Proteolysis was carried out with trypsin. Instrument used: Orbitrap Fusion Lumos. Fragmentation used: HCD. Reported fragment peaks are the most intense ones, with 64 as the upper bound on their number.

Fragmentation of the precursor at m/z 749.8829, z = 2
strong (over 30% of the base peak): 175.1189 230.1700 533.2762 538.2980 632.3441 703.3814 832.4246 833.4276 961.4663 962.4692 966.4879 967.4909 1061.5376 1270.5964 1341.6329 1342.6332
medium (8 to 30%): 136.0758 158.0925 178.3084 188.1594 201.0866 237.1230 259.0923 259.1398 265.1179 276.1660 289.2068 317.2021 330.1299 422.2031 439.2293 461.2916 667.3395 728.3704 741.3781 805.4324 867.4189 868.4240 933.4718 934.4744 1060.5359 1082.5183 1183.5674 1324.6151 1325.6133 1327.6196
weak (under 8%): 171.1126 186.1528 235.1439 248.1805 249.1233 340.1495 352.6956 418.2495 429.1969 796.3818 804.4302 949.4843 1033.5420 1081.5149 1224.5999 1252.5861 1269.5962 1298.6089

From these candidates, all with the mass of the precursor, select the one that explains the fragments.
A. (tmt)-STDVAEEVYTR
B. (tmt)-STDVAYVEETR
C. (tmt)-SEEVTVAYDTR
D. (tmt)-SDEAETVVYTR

The answer is (tmt)-STDVAEEVYTR, option A.

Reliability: secure
Identified fragments:
136.0758	immonium Y
158.0925	y1-NH3
171.1126	VA internal
175.1189	y1
201.0866	AE internal
230.1700	cleaved tag
237.1230	YT-CO internal
259.0923	EE internal
259.1398	y2-NH3
265.1179	YT internal
276.1660	y2
289.2068	a1
317.2021	b1
330.1299	AEE internal
418.2495	b2
422.2031	y3-NH3
429.1969	VAEE internal
439.2293	y3
533.2762	b3
538.2980	y4
632.3441	b4
667.3395	y5
703.3814	b5
796.3818	y6
804.4302	a6
832.4246	b6
867.4189	y7
933.4718	a7
934.4744	a7 iso1
961.4663	b7
966.4879	y8
1060.5359	b8
1081.5149	y9